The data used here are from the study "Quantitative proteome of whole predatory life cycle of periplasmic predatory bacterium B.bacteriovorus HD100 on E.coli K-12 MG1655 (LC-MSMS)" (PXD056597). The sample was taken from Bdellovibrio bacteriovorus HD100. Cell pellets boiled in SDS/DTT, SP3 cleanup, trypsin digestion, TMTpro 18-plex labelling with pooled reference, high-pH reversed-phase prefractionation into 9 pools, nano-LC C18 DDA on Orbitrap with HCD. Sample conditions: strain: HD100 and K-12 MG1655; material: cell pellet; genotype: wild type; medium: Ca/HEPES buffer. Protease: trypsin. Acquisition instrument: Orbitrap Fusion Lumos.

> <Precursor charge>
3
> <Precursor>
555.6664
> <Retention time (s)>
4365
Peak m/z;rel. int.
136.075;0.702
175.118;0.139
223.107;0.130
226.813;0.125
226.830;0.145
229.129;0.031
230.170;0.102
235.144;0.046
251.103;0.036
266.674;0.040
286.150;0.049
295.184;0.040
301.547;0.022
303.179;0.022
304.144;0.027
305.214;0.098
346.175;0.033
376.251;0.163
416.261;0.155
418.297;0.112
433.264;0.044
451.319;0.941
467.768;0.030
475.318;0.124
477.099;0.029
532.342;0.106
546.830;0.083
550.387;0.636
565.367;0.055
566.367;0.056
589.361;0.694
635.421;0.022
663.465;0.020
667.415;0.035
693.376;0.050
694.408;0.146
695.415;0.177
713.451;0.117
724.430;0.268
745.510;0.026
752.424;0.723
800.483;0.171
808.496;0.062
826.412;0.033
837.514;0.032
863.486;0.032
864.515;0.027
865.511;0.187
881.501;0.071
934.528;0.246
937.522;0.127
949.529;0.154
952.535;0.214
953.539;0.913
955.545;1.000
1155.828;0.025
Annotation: 451.319 -> y1 +K[TMTpro] | 550.387 -> y2 +V | 713.451 -> y3 +Y | 800.483 -> y4 +S | 376.251 -> b1 +[TMTpro]-A | 475.318 -> b2 +V | 532.342 -> b3 +G | 589.361 -> b4 +G | 752.424 -> b5 +Y | 865.511 -> b6 +L | 952.535 -> b7 +S | 934.528 -> b7-H2O | 724.430 -> a5 | 837.514 -> a6 | 223.107 -> int SY-CO | 251.103 -> int SY | 136.075 -> imm Y | 305.214 -> whole tag
First choice: [TMTpro]-AVGGYLSYVK[TMTpro] (prob. 99%)
PTMs: a TMTpro tag on the N-terminus and a TMTpro tag on K10
Monoisotopic mass: 1663.9794 Da
Error: -1.2 ppm
Cleavages seen: 9 of 9
Precursor neutral mass: 1663.977 Da
Residues whose order the peaks leave open: none